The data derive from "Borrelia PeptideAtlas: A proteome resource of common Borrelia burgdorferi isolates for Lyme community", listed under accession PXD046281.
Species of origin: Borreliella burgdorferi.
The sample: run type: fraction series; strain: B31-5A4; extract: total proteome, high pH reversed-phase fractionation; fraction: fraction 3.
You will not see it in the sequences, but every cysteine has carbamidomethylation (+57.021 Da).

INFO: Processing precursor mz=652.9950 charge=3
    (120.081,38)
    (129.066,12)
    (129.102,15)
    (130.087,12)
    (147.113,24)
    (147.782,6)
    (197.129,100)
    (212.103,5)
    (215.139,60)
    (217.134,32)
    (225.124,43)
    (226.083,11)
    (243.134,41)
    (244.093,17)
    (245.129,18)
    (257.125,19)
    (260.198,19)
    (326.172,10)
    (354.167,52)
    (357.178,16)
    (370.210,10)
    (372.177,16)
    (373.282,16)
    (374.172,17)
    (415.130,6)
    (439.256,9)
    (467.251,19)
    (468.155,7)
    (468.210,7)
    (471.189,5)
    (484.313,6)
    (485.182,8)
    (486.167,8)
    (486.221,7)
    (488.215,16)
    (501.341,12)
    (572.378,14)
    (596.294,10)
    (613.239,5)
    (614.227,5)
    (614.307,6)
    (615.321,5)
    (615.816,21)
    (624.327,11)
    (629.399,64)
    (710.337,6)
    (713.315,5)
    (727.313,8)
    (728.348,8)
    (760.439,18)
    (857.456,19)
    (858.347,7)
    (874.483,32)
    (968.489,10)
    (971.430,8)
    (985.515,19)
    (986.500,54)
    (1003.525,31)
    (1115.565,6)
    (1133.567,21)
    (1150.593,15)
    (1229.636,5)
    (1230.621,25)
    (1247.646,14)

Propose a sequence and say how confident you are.
[Glu->pyro-Glu]-EIELENPFENMGAQLLK
Estimated probability: 0.99

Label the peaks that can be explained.
147.113 (y1) | 260.198 (y2) | 373.282 (y3) | 501.341 (y4) | 572.378 (y5) | 629.399 (y6) | 760.439 (y7) | 874.483 (y8) | 1003.525 (y9) | 1150.593 (y10) | 1247.646 (y11) | 624.327 (y11++) | 225.124 (b2) | 354.167 (b3) | 467.251 (b4) | 596.294 (b5) | 710.337 (b6) | 129.102 (y1-H2O) | 130.087 (y1-NH3) | 484.313 (y4-NH3) | 857.456 (y8-NH3) | 985.515 (y9-H2O) | 986.500 (y9-NH3) | 1133.567 (y10-NH3) | 1229.636 (y11-H2O) | 1230.621 (y11-NH3) | 615.321 (y11-H2O++) | 615.816 (y11-NH3++) | 197.129 (a2) | 326.172 (a3) | 439.256 (a4) | 129.066 (internal GA) | 212.103 (internal NP) | 215.139 (internal IE-CO) | 217.134 (internal PF-CO) | 226.083 (internal EN-H2O) | 243.134 (internal IE) | 244.093 (internal EN) | 245.129 (internal PF) | 257.125 (internal GAQ) | 357.178 (internal LEN) | 370.210 (internal GAQL) | 372.177 (internal ELE) | 374.172 (internal PFE) | 486.221 (internal ELEN) | 488.215 (internal ENPF) | 120.081 (immonium F)